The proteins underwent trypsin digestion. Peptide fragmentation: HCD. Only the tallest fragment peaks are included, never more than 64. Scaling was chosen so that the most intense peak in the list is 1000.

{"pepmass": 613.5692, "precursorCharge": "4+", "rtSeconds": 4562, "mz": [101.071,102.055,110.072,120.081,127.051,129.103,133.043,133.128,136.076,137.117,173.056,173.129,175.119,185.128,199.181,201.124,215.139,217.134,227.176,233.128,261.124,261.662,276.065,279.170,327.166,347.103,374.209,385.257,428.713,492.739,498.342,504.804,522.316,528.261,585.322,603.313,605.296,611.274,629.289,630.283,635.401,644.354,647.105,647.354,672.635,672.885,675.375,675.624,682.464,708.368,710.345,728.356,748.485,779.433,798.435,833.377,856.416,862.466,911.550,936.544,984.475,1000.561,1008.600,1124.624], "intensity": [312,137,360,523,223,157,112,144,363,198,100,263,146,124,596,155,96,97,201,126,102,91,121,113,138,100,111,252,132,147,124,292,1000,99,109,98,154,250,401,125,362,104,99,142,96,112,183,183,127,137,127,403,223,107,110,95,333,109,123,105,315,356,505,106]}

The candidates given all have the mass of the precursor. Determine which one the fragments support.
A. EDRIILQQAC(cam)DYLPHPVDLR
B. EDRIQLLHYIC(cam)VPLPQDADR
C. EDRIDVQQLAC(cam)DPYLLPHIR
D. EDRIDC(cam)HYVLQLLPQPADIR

Option C: EDRIDVQQLAC(cam)DPYLLPHIR. Count the b and y ions that match: 3 for A, 1 for B, 14 for C and 2 for D.

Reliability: very strong
Peak assignments: 175.119 -> y1; 522.316 -> y4; 261.662 -> y4++; 635.401 -> y5; 748.485 -> y6; 911.550 -> y7; 1008.600 -> y8; 504.804 -> y8++; 629.289 -> b5; 728.356 -> b6; 856.416 -> b7; 428.713 -> b7++; 984.475 -> b8; 492.739 -> b8++; 611.274 -> b5-H2O; 710.345 -> b6-H2O; 102.055 -> a1; 185.128 -> int(LA); 199.181 -> int(LL-CO); 227.176 -> int(LL); 233.128 -> int(PY-CO); 261.124 -> int(PY); 276.065 -> int(C(cam)D); 347.103 -> int(AC(cam)D); 374.209 -> int(PYL); 101.071 -> imm Q; 110.072 -> imm H; 133.043 -> imm C(cam); 136.076 -> imm Y